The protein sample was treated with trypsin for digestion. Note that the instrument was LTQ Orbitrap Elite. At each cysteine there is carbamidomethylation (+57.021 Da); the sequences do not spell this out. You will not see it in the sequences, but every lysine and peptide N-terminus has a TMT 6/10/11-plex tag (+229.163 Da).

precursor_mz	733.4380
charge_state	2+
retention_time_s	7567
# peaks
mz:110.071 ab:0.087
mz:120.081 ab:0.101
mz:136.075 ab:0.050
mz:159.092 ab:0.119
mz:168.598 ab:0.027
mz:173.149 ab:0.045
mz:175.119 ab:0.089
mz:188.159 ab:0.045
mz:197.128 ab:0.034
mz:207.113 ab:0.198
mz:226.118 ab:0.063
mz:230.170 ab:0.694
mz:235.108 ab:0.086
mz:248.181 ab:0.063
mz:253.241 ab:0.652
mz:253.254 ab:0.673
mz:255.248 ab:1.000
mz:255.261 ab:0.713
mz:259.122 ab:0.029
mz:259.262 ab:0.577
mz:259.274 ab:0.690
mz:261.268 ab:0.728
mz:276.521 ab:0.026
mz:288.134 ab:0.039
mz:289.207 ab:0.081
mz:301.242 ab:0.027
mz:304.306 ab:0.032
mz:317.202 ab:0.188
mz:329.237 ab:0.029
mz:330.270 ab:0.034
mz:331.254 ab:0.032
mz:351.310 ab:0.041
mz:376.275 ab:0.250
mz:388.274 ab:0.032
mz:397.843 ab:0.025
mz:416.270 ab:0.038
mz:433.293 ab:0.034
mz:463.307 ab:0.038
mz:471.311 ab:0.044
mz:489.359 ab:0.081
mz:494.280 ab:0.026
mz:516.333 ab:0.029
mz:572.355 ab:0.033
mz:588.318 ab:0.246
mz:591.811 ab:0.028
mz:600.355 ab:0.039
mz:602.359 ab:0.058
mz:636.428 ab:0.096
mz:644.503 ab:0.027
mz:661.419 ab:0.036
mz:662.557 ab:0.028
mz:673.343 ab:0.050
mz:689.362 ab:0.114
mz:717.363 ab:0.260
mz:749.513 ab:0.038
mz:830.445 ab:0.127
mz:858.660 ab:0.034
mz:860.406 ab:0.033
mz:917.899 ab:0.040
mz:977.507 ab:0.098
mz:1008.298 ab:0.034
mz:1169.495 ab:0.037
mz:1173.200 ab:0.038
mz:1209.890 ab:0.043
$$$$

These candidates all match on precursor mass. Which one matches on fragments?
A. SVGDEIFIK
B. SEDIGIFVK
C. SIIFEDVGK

SVGDEIFIK, labeled A. Looking at matched b and y ions, we get 10 for A, 2 for B and 3 for C.

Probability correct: 0.99
Ion assignments:
mz,ion
120.08,F immonium
230.17,intact tag
289.21,a1
317.20,b1
376.28,y1
388.27,a2
416.27,b2
489.36,y2
588.32,b4
636.43,y3
689.36,a5
717.36,b5
749.51,y4
830.45,b6
977.51,b7